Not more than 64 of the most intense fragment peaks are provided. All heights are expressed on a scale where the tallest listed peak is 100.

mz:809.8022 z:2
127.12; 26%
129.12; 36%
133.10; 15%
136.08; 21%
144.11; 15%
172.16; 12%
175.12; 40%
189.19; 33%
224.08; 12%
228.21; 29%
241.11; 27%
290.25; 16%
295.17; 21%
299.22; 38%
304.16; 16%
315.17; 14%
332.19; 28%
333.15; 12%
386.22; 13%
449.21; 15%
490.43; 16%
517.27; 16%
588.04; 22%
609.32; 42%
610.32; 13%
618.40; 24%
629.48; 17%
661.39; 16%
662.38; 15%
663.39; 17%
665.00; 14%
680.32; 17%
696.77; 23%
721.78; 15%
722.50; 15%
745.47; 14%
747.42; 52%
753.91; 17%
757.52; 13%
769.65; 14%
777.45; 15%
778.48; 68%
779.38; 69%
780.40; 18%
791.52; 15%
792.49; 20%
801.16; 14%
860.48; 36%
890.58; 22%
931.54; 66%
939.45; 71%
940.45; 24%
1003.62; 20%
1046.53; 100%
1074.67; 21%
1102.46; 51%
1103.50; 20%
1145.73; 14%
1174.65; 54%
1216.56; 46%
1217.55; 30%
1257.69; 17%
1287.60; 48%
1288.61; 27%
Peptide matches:
* (cam)-NC(cam)ANYC(cam)GIC(cam)NC(cam)R, probability 80%
Assigned peaks:
136.08	imm Y
144.11	a(1)
172.16	b(1)
175.12	y(1)
304.16	a(2)
315.17	b(2)-NH3
332.19	b(2)
386.22	b(3)-NH3
449.21	y(3)
517.27	b(4)
609.32	y(4)
610.32	y(4)+i
663.39	b(5)-NH3
680.32	b(5)
722.50	y(5)
779.38	y(6)
780.40	y(6)+i
801.16	p-H2O^2
939.45	y(7)
940.45	y(7)+i
1102.46	y(8)
1103.50	y(8)+i
1216.56	y(9)
1217.55	y(9)+i
1287.60	y(10)
1288.61	y(10)+i

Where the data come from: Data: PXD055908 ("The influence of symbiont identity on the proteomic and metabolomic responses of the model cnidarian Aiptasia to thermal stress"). Sample: Exaiptasia diaphana. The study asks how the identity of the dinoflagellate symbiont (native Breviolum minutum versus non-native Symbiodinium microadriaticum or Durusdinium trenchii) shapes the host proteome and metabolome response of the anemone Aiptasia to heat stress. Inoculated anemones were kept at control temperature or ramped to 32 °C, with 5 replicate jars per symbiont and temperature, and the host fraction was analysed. Experimental condition: material: host tissue fraction (symbionts removed). The digestion used trypsin. Fragment spectra were generated by HCD and measured on Orbitrap Fusion Lumos. Expect fragment mass errors of up to 0.5 m/z.